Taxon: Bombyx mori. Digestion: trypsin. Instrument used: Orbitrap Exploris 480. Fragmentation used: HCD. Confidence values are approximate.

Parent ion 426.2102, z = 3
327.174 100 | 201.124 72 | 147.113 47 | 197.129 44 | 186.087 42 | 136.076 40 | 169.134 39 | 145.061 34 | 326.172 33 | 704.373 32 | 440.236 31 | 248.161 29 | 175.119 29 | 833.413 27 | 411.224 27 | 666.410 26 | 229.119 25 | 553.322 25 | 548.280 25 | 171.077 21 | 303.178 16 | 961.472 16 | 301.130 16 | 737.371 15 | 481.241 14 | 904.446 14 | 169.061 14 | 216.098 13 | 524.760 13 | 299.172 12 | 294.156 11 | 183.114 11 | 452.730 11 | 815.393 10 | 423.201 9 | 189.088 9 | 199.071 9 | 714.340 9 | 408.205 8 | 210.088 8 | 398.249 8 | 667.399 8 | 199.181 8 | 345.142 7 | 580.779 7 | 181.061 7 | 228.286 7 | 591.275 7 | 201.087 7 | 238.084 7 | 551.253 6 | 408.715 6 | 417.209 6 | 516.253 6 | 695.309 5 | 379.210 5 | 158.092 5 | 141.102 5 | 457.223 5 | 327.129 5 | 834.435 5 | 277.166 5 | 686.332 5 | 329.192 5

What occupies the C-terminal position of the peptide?
Residue: lysine (K).

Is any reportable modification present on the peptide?
Yes, it is modified: formylation on K7.

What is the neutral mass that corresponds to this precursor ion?
It is 1275.609 Da, since (m/z − 1.00728) × 3 gives that value.

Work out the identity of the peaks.
136.076 = immonium Y, 147.113 = y1, 201.124 = a2, 216.098 = internal SGA, 229.119 = b2, 248.161 = y2, 345.142 = internal ESGA, 408.205 = y6-H2O²⁺, 411.224 = y3, 417.209 = y6²⁺, 423.201 = internal EK[Formyl]H, 452.730 = y7²⁺, 457.223 = internal K[Formyl]HY, 481.241 = y8²⁺, 524.760 = y9²⁺, 548.280 = y4, 704.373 = y5, 833.413 = y6, 904.446 = y7, 961.472 = y8

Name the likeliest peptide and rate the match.
VESGAEK[Formyl]HYTK
Confidence: high, 90%

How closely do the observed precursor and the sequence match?
By calculation the m/z is 426.2105, which means an error of -0.6 ppm.

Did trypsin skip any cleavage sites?
No, none.

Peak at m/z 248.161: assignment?
m/z 248.161 corresponds to y2, i.e. the last 2 residues (TK), charge 1+.

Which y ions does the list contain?
y1, y2, y3, y4, y5, y6, y7, y8 and y9.